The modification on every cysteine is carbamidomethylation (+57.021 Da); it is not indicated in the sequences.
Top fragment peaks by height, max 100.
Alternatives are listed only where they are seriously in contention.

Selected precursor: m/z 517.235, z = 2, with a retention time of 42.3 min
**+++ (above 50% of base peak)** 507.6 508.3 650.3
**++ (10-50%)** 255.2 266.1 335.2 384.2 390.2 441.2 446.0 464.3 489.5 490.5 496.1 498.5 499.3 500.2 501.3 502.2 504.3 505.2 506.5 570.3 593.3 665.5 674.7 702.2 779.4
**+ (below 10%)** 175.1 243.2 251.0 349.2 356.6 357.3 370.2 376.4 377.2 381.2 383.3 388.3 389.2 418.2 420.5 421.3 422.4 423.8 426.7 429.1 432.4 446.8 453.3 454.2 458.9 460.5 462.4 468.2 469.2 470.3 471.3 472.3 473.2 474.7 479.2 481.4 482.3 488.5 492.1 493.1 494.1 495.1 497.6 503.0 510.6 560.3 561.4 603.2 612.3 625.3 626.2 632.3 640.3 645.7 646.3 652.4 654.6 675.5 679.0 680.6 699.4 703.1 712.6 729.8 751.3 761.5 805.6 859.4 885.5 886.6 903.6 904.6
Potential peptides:
#1 (fo)-LLEGEECR [90%]
Mods: formylation on the N-terminus | Calculated monoisotopic mass: 1032.4546 Da | Intensity explained: 34% | Bond coverage: 6 of 7 | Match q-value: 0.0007
Annotation:
- y1+, 175.1
- b2+, 255.2
- y2+, 335.2
- b3+, 384.2
- y6++, 390.2
- b4+, 441.2
- y3+, 464.3
- precursor-H2O++, 508.3
- b5+, 570.3
- y4+, 593.3
- y5-H2O+, 632.3
- y5+, 650.3
- b6+, 699.4
- y6+, 779.4
- b7+, 859.4

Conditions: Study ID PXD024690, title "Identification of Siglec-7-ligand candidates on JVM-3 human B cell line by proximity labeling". Sample organism: Homo sapiens. Experimental condition: strain: JVM-3; material: cells; treatment: Siglec-7(R124A)-Fc binding-deficient control bait; extract: streptavidin pull-down of proximity-biotinylated proteins. Proteins were digested with trypsin. The mass spectrometer used was LTQ Orbitrap Elite, with CID as the fragmentation method. Fragment m/z values are accurate only to about 0.5.